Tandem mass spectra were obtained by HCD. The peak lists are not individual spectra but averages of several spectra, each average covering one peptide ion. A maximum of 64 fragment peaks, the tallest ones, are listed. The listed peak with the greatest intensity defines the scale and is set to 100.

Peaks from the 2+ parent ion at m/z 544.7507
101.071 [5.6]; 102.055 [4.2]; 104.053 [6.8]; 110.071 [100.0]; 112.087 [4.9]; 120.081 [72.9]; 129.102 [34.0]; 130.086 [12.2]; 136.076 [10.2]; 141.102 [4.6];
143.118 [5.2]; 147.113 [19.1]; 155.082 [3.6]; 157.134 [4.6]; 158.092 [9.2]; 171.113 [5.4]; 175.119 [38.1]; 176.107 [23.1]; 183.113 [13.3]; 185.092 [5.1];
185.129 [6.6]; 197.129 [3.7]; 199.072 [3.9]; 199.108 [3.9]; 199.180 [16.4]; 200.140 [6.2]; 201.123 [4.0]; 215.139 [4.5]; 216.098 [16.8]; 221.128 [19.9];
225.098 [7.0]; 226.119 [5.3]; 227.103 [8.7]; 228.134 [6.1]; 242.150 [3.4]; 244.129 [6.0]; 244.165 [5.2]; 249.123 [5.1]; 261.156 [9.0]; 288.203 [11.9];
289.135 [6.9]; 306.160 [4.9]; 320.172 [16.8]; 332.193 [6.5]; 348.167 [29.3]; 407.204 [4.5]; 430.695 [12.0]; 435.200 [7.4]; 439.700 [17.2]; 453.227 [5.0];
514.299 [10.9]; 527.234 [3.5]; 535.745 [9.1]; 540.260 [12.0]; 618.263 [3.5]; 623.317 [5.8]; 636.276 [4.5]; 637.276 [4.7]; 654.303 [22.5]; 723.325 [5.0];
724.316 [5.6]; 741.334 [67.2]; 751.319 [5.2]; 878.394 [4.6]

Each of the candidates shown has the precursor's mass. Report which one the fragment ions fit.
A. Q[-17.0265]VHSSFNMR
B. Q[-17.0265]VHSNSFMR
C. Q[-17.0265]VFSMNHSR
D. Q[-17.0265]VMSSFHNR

Final answer: B, Q[-17.0265]VHSNSFMR.

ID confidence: high
Annotated peaks: M immonium (104.053), H immonium (110.071), R-NH3 immonium (112.087), F immonium (120.081), y1-NH3 (158.092), y1 (175.119), a2 (183.113), internal HS (225.098), y2-NH3 (289.135), y2 (306.160), a3 (320.172), b3 (348.167), a4 (407.204), y7-H2O²⁺ (430.695), b4 (435.200), y7²⁺ (439.700), y3 (453.227), precursor-H2O²⁺ (535.745), y4 (540.260), b6-H2O (618.263), b6 (636.276), y5-NH3 (637.276), y5 (654.303), y6-H2O (723.325), y6 (741.334), y7 (878.394)